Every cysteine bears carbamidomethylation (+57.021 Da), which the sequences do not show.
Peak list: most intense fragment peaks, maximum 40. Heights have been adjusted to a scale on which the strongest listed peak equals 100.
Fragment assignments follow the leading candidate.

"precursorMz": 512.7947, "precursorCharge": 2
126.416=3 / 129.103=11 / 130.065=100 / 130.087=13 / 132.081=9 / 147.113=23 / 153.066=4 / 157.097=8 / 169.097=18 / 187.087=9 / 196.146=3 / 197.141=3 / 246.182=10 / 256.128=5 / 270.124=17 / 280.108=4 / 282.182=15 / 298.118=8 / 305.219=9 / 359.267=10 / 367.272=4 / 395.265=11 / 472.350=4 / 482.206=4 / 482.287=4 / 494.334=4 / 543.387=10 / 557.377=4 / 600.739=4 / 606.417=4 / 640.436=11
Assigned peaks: 147.113 y1 +K, 246.182 y2 +V, 359.267 y3 +L, 472.350 y4 +L, 543.387 y5 +A, 640.436 y6 +P, 298.118 b2 +[Gln->pyro-Glu]-QW, 482.206 b4 +SP, 129.103 y1-H2O, 130.087 y1-NH3, 280.108 b2-H2O, 270.124 a2, 256.128 int. SPA, 282.182 int. PAL, 395.265 int. PALL, 494.334 int. PALLV
Call: [Gln->pyro-Glu]-QWSPALLVK
Certainty: moderate
Also possible: [Gln->pyro-Glu]-QWSPAILVK (very low)
Mass alone cannot separate the I and L versions.
Observed mass: 1023.575 Da

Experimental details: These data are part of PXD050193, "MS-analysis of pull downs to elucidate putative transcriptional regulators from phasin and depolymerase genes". The material is from Cupriavidus necator H16. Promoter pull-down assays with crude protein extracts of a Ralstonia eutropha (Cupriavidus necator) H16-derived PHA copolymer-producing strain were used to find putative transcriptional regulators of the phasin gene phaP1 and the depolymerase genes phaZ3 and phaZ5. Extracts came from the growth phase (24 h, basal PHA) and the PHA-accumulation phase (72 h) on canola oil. The proteins underwent trypsin digestion. Instrument = Q Exactive HF. These are deconvoluted peaks, so an ion of higher charge, the precursor included, can appear at its 1+ m/z.